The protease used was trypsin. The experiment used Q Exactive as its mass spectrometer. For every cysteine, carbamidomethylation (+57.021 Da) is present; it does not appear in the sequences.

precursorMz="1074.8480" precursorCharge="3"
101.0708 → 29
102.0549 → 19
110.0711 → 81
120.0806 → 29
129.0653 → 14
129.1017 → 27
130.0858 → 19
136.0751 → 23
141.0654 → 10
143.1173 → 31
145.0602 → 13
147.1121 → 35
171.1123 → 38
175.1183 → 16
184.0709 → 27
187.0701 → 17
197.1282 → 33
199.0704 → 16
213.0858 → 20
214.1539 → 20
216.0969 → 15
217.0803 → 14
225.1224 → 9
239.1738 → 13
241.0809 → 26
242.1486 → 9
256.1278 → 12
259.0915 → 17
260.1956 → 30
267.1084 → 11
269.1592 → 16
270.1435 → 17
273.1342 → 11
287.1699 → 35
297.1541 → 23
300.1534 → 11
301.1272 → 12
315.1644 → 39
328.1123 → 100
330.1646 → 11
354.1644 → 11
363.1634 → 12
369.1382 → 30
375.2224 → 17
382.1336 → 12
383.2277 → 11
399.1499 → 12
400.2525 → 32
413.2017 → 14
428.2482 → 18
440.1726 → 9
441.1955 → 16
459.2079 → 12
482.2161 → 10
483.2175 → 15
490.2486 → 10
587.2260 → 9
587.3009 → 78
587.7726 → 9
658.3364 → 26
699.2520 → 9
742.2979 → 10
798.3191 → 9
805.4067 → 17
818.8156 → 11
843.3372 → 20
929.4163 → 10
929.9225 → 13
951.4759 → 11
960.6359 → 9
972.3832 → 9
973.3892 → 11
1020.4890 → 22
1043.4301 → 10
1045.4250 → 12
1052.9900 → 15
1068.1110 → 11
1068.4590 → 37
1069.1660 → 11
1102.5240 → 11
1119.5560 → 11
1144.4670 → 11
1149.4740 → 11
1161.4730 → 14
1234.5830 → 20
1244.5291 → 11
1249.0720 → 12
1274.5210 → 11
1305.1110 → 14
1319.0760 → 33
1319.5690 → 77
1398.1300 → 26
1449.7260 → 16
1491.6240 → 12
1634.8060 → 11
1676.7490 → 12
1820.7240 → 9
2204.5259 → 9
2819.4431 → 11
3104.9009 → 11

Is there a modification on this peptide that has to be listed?
Nope.

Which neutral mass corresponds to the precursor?
First m/z − 1.00728, then × 3: 3221.522 Da.

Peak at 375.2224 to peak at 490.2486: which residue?
The interval measures 115.0262 and matches aspartate (D), residue mass 115.0269.

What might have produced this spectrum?
LGSGIGEITDTDEHYSVTIDVSQFAPDDLK
ID confidence: almost certain, 99%

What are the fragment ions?
| m/z | ion |
|---|---|
| 101.0708 | imm Q |
| 102.0549 | imm E |
| 110.0711 | imm H |
| 120.0806 | imm F |
| 129.1017 | y(1)-H2O |
| 130.0858 | y(1)-NH3 |
| 136.0751 | imm Y |
| 143.1173 | a(2) |
| 147.1121 | y(1) |
| 171.1123 | b(2) |
| 260.1956 | y(2) |
| 287.1699 | a(4) |
| 297.1541 | b(4)-H2O |
| 300.1534 | IGE internal |
| 315.1644 | b(4) |
| 328.1123 | PDD internal |
| 330.1646 | ITD internal |
| 363.1634 | SQF internal |
| 375.2224 | y(3) |
| 382.1336 | DEH internal |
| 399.1499 | APDD internal |
| 400.2525 | a(5) |
| 428.2482 | b(5) |
| 441.1955 | PDDL internal |
| 459.2079 | EITD internal |
| 490.2486 | y(4) |
| 587.3009 | y(5) |
| 658.3364 | y(6) |
| 805.4067 | y(7) |
| 929.4163 | b(18)-H2O++ |
| 929.9225 | b(18)-H2O++ M+1 |
| 1020.4890 | y(9) |
| 1069.1660 | precursor-NH3+++ |
| 1119.5560 | y(10) |
| 1234.5830 | y(11) |
| 1305.1110 | y(23)++ |
| 1398.1300 | y(25)++ |
| 1634.8060 | y(15) |

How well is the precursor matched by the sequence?
Error -0.9 ppm vs. calculated m/z 1074.8490.

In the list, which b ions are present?
b2, b4 and b5.

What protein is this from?
SHSP domain-containing protein (Bma-hsp-17, A0A4E9FM50), residues 57 to 86; the same sequence is also encoded elsewhere (other genes: 1).